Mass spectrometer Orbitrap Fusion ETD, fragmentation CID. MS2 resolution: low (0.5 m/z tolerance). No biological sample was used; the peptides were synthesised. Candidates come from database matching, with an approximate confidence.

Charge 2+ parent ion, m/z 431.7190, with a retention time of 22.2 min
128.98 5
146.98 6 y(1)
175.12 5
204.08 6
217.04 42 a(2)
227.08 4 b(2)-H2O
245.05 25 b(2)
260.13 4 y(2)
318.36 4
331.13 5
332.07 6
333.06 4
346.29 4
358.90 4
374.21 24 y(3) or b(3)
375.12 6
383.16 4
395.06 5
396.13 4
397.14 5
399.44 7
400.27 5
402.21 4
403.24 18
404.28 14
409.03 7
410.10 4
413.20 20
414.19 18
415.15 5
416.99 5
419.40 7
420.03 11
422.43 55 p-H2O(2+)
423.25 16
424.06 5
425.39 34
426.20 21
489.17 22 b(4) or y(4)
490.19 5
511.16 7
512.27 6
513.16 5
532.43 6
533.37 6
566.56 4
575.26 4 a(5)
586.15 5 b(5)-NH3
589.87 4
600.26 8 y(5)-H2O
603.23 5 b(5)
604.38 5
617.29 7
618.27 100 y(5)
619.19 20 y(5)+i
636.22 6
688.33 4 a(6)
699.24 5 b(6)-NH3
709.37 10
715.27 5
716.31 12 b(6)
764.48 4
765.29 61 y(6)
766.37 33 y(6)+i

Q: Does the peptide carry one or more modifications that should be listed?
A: No, none.

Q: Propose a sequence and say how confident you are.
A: PFEDNIK (0.99)

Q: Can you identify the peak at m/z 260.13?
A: m/z 260.13 is labelled y(2), which refers to the last 2 residues (IK), charge 1+.

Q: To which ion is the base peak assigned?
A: m/z 618.27 is assigned as y(5), that is, the last 5 residues (EDNIK), charge 1+.

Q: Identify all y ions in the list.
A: y1, y2, y5 and y6.

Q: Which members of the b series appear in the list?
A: b2, b5 and b6.